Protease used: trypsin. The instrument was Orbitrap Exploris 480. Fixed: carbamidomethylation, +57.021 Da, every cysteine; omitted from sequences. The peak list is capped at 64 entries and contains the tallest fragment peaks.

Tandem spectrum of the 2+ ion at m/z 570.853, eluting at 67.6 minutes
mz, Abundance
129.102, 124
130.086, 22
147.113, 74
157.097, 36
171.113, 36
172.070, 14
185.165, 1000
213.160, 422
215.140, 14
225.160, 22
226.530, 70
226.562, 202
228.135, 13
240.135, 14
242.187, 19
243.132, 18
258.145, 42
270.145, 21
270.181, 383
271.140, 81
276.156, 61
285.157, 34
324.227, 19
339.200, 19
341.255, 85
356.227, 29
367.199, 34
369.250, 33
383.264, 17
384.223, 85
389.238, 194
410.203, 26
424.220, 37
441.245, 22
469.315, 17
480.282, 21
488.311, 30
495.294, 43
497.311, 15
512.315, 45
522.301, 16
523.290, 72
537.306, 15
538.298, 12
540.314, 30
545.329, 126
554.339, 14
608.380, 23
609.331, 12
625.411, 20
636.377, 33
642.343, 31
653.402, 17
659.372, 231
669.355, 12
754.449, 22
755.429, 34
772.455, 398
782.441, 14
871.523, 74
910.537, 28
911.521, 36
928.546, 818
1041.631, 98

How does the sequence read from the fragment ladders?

Neutral precursor mass: 1139.691 Da, from m/z 570.853 at charge 2+.

Take water plus a proton (19.018) as the start and read the y series from the C-terminus:
y1 147.113: +128.095 = K
y2 276.156: +129.043 = E
y3 389.238: +113.082 = L/I
y4 488.311: +99.073 = V
y5 545.329: +57.018 = G
y6 659.372: +114.043 = N
y7 772.455: +113.083 = L/I
y8 871.523: +99.068 = V
y9 928.546: +57.023 = G
y10 1041.631: +113.085 = L/I
Last y -> MH+ (whole peptide): 99.07 = V

Beginning at a proton (1.007), read the b ions from the N-terminus:
b2 213.160: +212.153 = perhaps L/I + V (order unknown)
b3 270.181: +57.021 = G
b4 369.250: +99.069 = V
b(n) 653.402: +284.152 = perhaps Q + R (order unknown)

Sequence matched: VLGVLNGVLEK (theoretical mass 1139.691 Da). The steps do not tell L from I, so the letters chosen there are not shown by the ladders.

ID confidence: very strong, 99%
What each peak is: y1-H2O 129.102, y1-NH3 130.086, y1 147.113, GV internal 157.097, LG internal 171.113, NG internal 172.070, a2 185.165, b2 213.160, LE-CO internal 215.140, LN internal 228.135, a3 242.187, LE internal 243.132, y2-H2O 258.145, b3 270.181, NGV internal 271.140, y2 276.156, LNG internal 285.157, a4 341.255, b4 369.250, LGVL internal 383.264, GVLN internal 384.223, y3 389.238, y4 488.311, y10-H2O^2 512.315, y5 545.329, b7-NH3 636.377, y6-NH3 642.343, b7 653.402, y6 659.372, y7-H2O 754.449, y7-NH3 755.429, y7 772.455, y8 871.523, y9-H2O 910.537, y9-NH3 911.521, y9 928.546, y10 1041.631